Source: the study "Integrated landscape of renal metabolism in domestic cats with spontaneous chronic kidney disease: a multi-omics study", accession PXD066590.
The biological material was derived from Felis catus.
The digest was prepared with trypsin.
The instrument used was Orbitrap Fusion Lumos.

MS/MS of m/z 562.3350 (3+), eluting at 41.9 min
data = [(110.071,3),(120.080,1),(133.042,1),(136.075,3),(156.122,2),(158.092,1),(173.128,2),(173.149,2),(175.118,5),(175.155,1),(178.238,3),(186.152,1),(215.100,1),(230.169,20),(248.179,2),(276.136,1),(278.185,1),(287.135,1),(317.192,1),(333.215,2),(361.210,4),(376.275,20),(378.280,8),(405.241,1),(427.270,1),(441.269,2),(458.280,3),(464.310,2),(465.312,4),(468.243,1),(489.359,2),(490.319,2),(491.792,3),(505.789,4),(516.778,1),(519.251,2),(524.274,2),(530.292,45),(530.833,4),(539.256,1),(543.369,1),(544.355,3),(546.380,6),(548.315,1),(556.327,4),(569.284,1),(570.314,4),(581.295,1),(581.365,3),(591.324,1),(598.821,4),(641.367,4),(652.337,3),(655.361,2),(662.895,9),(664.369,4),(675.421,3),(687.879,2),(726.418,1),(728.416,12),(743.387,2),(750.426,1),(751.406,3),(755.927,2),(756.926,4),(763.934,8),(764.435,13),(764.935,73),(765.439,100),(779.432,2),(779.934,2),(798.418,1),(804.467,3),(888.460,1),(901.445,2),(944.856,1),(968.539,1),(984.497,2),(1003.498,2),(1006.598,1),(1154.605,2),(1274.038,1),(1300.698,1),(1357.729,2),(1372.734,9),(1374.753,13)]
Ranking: {"[+229.1629]-MYK[+229.1629]EEGLK[+229.1629]": "99%"}
Modified residues: a TMT 6/10/11-plex tag on the N-terminus, a TMT 6/10/11-plex tag on K3 and a TMT 6/10/11-plex tag on K8; Elemental formula: C68[13C]12H132N13[15N]3O20S; Calculated mass: 1683.9838 Da; Precursor mass error: -0.4 ppm; Protein's organism: Felis catus; Measured neutral mass: 1683.983 Da
What each peak is: [(136.08, "immonium Y"), (230.17, "cleaved tag"), (333.22, "a1+"), (361.21, "b1+"), (376.28, "y1+"), (441.27, "b3++"), (489.36, "y2+"), (505.79, "b4++"), (524.27, "b2+"), (546.38, "y3+"), (556.33, "precursor-H2O+++"), (570.31, "b5++"), (581.37, "y6++"), (598.82, "b6++"), (655.36, "b7++"), (662.90, "y7++"), (675.42, "y4+"), (804.47, "y5+")]